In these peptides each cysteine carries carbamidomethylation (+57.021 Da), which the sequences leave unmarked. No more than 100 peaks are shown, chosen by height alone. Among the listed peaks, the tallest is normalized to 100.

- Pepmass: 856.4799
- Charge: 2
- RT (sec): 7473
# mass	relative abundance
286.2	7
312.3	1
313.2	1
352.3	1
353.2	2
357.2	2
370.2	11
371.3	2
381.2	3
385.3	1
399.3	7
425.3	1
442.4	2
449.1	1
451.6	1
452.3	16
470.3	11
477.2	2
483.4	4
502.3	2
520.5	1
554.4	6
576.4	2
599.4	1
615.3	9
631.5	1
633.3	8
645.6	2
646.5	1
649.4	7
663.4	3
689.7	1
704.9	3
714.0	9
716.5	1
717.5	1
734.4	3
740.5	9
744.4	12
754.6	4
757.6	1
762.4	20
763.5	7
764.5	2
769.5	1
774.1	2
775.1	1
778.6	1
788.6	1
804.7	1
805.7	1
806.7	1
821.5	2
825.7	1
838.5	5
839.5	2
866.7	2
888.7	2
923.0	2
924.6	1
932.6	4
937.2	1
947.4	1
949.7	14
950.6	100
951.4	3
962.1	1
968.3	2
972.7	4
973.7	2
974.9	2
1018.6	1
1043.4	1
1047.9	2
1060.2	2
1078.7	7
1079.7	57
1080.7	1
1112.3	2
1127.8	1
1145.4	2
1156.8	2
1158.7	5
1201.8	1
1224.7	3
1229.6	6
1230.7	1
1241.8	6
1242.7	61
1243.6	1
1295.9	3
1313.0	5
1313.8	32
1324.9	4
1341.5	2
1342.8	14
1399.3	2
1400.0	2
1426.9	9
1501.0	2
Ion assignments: 370.2 -> y4; 483.4 -> y5 +I; 554.4 -> y6 +A; 740.5 -> y7 +W; 950.6 -> y9 +PI; 1079.7 -> y10 +E; 1242.7 -> y11 +Y; 1313.8 -> y12 +A; 1426.9 -> y13 +I; 714.0 -> y13++; 286.2 -> b3 +SVV; 399.3 -> b4 +I; 470.3 -> b5 +A; 633.3 -> b6 +Y; 762.4 -> b7 +E; 972.7 -> b9 +PI; 1158.7 -> b10 +W; 1229.6 -> b11 +A; 1342.8 -> b12 +I; 1400.0 -> b13 +G; 353.2 -> y4-NH3; 932.6 -> y9-H2O; 1224.7 -> y11-H2O; 1295.9 -> y12-H2O; 754.6 -> y14-H2O++; 381.2 -> b4-H2O; 452.3 -> b5-H2O; 615.3 -> b6-H2O; 744.4 -> b7-H2O; 1324.9 -> b12-H2O; 442.4 -> a5; 951.4 -> y9 isotope; 973.7 -> b9 isotope; 1080.7 -> y10 isotope; 1230.7 -> b11 isotope; 1243.6 -> y11 isotope
Rank 1: SVVIAYEPIWAIGTGK[Label:13C(6)15N(2)] - high
Molecular formula: C75[13C]6H126N16[15N]2O22
Calculated mass: 1710.9436 Da
Precursor mass error: +1.0 ppm
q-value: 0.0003
Protein: Triosephosphate isomerase (tpiA, A6QF83)
Species: Staphylococcus aureus
Neutral mass: 1710.945 Da
Stretches of unproven order: S1-V3, P8-I9, T14-K16

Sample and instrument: Source organism: Staphylococcus aureus subsp. aureus str. Newman. Protein cleavage by trypsin. Note that fragmentation was by CID. The fragment scans are low resolution (about ±0.5 m/z).